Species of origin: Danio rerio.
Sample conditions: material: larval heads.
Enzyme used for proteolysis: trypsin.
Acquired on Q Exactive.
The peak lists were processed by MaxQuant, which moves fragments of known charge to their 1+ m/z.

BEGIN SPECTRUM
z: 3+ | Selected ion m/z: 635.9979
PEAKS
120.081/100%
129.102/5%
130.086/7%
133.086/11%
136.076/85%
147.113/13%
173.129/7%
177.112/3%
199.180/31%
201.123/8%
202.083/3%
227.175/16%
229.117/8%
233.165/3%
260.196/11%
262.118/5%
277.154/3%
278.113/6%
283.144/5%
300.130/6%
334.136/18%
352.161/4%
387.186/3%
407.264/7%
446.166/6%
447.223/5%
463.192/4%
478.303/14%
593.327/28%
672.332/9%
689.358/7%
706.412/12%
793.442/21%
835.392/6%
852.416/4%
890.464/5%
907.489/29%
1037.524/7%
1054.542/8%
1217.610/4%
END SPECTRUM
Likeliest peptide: LLYNGQYFNSIDAFIK - 99%
Molecular formula: C91H132N20O25 | Calculated monoisotopic mass: 1904.9672 Da | Precursor mass error: +2.4 ppm | Cleavages seen: 11 of 15 | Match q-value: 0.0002 | Source protein: Amine oxidase (aoc2, A0A8M1N4I9) | Protein's organism: Danio rerio | Measured neutral mass: 1904.972 Da | Stretches of unproven order: Y3-Q6
Matched peaks:
147.113  y1
260.196  y2
407.264  y3
478.303  y4
593.327  y5
706.412  y6
793.442  y7
907.489  y8
1054.542  y9
1217.610  y10
227.175  b2
689.358  b6
852.416  b7
129.102  y1-H2O
130.086  y1-NH3
890.464  y8-NH3
1037.524  y9-NH3
672.332  b6-NH3
835.392  b7-NH3
199.180  a2
173.129  internal SI-CO
201.123  internal SI
202.083  internal NS
229.117  internal ID
262.118  internal FN
277.154  internal LY
278.113  internal YN
300.130  internal NGQ
334.136  internal DAF
387.186  internal SIDA
447.223  internal IDAF
463.192  internal YNGQ
120.081  imm(F)
136.076  imm(Y)